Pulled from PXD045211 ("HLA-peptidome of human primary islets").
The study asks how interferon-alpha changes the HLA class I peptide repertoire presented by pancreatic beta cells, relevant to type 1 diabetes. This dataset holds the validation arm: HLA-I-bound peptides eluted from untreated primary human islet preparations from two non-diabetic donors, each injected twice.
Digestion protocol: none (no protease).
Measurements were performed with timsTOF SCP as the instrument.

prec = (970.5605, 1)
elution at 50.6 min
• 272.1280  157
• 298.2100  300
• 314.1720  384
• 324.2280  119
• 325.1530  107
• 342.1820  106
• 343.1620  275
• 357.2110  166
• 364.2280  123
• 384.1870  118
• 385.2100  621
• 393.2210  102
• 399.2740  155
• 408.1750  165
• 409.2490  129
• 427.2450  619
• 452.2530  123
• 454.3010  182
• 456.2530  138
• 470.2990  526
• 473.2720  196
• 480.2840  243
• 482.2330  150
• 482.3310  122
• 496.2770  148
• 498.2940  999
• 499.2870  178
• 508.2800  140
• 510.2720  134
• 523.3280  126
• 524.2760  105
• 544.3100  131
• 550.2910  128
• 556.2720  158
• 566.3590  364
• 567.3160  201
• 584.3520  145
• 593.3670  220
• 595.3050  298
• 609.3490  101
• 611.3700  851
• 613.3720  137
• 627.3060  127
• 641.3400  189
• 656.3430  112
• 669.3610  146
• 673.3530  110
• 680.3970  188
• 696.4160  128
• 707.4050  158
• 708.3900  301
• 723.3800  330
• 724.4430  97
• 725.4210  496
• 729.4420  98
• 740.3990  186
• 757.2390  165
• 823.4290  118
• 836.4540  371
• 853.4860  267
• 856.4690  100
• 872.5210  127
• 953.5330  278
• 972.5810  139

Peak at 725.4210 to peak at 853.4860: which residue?
With a residue mass of 128.0586, glutamine (Q) matches the gap of 128.0650.

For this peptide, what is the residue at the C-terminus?
V, valine.

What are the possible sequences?
#1 LLAEALNQV, probability 99%

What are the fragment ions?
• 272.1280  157 internal-AEA
• 298.2100  300 b3
• 314.1720  384 internal-LAE
• 324.2280  119 n/a
• 325.1530  107 n/a
• 342.1820  106 y3-H2O
• 343.1620  275 n/a
• 357.2110  166 n/a
• 364.2280  123 n/a
• 384.1870  118 n/a
• 385.2100  621 internal-LAEA
• 393.2210  102 n/a
• 399.2740  155 n/a
• 408.1750  165 n/a
• 409.2490  129 b4-H2O
• 427.2450  619 n/a
• 452.2530  123 n/a
• 454.3010  182 n/a
• 456.2530  138 n/a
• 470.2990  526 a5
• 473.2720  196 y4
• 480.2840  243 b5-H2O
• 482.2330  150 n/a
• 482.3310  122 n/a
• 496.2770  148 n/a
• 498.2940  999 b5
• 499.2870  178 n/a
• 508.2800  140 n/a
• 510.2720  134 n/a
• 523.3280  126 n/a
• 524.2760  105 n/a
• 544.3100  131 y5
• 550.2910  128 n/a
• 556.2720  158 n/a
• 566.3590  364 n/a
• 567.3160  201 n/a
• 584.3520  145 n/a
• 593.3670  220 b6-H2O
• 595.3050  298 n/a
• 609.3490  101 n/a
• 611.3700  851 n/a
• 613.3720  137 n/a
• 627.3060  127 n/a
• 641.3400  189 n/a
• 656.3430  112 n/a
• 669.3610  146 n/a
• 673.3530  110 y6
• 680.3970  188 n/a
• 696.4160  128 n/a
• 707.4050  158 b7-H2O
• 708.3900  301 b7-NH3
• 723.3800  330 n/a
• 724.4430  97 n/a
• 725.4210  496 b7
• 729.4420  98 n/a
• 740.3990  186 n/a
• 757.2390  165 n/a
• 823.4290  118 n/a
• 836.4540  371 b8-NH3
• 853.4860  267 b8
• 856.4690  100 n/a
• 872.5210  127 n/a
• 953.5330  278 p-NH3
• 972.5810  139 n/a

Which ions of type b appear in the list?
b3, b5, b7 and b8.

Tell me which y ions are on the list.
y4, y5 and y6.